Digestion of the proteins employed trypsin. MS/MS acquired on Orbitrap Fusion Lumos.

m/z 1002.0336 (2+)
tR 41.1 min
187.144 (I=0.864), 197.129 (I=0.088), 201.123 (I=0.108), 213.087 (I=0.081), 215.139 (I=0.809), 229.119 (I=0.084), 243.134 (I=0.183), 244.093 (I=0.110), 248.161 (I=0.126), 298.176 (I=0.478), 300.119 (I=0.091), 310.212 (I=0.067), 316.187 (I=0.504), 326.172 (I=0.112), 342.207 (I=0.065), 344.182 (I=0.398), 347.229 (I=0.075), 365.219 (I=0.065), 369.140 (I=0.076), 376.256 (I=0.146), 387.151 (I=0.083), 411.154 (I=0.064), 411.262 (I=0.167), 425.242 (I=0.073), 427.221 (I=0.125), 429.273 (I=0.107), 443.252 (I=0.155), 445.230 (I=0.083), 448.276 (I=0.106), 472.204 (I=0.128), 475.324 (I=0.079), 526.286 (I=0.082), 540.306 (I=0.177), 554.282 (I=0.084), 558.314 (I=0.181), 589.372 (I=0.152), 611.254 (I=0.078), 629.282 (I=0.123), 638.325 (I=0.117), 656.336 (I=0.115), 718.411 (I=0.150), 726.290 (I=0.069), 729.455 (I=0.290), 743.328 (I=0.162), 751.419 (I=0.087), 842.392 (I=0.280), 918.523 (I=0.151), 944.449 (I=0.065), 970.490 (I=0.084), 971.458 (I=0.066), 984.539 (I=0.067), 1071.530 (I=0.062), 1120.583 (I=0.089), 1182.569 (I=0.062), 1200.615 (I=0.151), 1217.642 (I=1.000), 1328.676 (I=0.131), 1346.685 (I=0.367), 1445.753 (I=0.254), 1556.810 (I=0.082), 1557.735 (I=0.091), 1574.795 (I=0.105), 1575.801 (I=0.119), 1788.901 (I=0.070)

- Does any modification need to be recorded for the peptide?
  No modifications to list.

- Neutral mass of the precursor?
  It is 2002.053 Da, since (m/z − 1.00728) × 2 gives that value.

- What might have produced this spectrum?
  TITLEVEPSDTIENVKSK, probability 99%

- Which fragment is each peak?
  918.523 [y8], 1120.583 [y10], 1217.642 [y11], 1346.685 [y12], 1445.753 [y13], 1574.795 [y14], 1788.901 [y16], 215.139 [b2], 316.187 [b3], 429.273 [b4], 558.314 [b5], 1200.615 [y11-NH3], 1328.676 [y12-H2O], 197.129 [b2-H2O], 298.176 [b3-H2O], 411.262 [b4-H2O], 540.306 [b5-H2O], 187.144 [a2], 201.123 [internal-EV-CO], 229.119 [internal-EV], 243.134 [internal-LE], 244.093 [internal-EN], 300.119 [internal-PSD], 326.172 [internal-VEP], 344.182 [internal-TLE], 443.252 [internal-TLEV], 1575.801 [y14 iso1]

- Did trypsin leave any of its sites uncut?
  missed=1; after K16.

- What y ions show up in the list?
  y8, y10, y11, y12, y13, y14 and y16.